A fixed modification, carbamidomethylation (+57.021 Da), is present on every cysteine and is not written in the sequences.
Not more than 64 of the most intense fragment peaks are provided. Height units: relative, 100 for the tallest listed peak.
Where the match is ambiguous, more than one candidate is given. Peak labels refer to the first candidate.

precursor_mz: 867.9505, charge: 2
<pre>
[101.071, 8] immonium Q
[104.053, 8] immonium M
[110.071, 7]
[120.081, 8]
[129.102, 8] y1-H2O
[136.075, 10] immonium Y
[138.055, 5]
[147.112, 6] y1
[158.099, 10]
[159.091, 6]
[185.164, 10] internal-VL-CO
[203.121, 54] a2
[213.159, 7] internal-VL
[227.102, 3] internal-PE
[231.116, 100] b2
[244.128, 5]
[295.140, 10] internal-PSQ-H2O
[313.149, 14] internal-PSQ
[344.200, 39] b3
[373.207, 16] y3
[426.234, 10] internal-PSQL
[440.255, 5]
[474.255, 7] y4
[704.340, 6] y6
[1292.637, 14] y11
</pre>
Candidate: MVLVPSQLYTETPEK
Probability: 99%
Formula: C78H127N17O25S
Calculated monoisotopic mass: 1733.8910 Da
Share of listed intensity explained: 88%
Backbone bonds with an ion: 7 of 14

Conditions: The sample originates from Rattus norvegicus. Conditions of this sample: method: nanoLC-MS/MS, data-dependent acquisition, label-free. Proteins were subjected to digestion with trypsin.